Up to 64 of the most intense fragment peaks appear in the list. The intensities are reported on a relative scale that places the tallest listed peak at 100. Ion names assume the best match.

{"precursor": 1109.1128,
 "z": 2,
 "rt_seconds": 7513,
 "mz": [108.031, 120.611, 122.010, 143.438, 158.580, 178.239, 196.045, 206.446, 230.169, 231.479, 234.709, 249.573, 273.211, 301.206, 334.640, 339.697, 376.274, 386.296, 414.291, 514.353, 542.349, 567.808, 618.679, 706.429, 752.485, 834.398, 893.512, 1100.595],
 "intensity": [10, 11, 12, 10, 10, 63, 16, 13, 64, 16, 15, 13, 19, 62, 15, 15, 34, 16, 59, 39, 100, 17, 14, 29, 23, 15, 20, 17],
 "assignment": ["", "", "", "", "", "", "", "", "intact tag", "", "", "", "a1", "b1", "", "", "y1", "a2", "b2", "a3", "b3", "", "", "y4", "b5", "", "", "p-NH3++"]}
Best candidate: (tmt)-ALQPIVSEEEWTQTK(tmt), probability 0.90
Modified residues: a TMT 6/10/11-plex tag on the N-terminus and a TMT 6/10/11-plex tag on K15; Intensity explained: 62%; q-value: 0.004; Protein: Choline/carnitine acyltransferase domain-containing protein (CRAT, A0ABI7XV32); Precursor neutral mass: 2216.211 Da

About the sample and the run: Origin (species): Felis catus. Sample conditions: material: kidney cortex. Proteins were subjected to digestion with trypsin. Spectra were acquired on Orbitrap Fusion Lumos.